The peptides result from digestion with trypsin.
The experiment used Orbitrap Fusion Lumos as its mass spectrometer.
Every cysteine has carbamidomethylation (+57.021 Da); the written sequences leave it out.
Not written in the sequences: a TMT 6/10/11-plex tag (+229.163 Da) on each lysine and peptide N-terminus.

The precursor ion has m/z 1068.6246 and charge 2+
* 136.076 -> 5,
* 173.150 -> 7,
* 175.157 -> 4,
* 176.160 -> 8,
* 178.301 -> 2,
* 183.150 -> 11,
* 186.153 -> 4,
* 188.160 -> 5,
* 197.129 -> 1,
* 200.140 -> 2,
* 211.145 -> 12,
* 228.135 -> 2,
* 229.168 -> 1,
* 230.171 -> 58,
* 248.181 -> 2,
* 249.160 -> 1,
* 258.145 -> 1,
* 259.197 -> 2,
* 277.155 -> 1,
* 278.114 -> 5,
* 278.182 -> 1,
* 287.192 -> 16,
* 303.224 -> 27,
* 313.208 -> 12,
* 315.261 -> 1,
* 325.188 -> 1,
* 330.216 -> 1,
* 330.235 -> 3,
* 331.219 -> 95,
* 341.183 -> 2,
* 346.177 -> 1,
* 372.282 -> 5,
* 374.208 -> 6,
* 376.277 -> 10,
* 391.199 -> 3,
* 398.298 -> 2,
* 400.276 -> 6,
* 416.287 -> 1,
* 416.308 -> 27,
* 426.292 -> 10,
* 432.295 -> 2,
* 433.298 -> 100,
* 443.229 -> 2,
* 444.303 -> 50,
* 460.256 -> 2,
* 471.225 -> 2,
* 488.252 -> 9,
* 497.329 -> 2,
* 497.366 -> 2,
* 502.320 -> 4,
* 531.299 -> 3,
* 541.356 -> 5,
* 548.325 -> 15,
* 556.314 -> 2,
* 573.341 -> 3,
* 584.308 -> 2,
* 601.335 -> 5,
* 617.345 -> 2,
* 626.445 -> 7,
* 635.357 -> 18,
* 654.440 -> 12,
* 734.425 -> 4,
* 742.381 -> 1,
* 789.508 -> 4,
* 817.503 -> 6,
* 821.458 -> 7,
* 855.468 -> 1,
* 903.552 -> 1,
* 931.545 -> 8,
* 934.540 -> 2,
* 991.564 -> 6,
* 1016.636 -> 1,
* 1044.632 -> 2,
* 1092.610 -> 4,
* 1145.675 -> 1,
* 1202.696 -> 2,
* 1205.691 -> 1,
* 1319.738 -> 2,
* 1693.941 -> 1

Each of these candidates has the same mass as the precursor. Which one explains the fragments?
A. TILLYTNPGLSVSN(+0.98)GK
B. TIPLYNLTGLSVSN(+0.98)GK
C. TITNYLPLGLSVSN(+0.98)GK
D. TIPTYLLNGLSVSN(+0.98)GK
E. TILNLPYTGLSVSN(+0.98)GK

B, which is TIPLYNLTGLSVSN(+0.98)GK.

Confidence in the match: almost certain
Peak labels: 136.076 imm(Y), 183.150 IP-CO internal, 200.140 NL-CO internal, 211.145 IP internal, 228.135 NL internal, 230.171 tag ion, 249.160 LY-CO internal, 258.145 GLS internal, 277.155 LY internal, 278.114 YN internal, 303.224 a1, 331.219 b1, 374.208 PLY internal, 376.277 y1, 391.199 LYN internal, 416.308 a2, 426.292 b2-H2O, 433.298 y2, 444.303 b2, 488.252 PLYN internal, 531.299 y3-NH3, 541.356 b3, 548.325 y3, 601.335 PLYNL internal, 617.345 y4-H2O, 626.445 a4, 635.357 y4, 654.440 b4, 734.425 y5, 789.508 a5, 817.503 b5, 821.458 y6, 903.552 a6, 931.545 b6, 934.540 y7, 991.564 y8, 1016.636 a7, 1044.632 b7, 1092.610 y9, 1145.675 b8, 1202.696 b9, 1205.691 y10, 1319.738 y11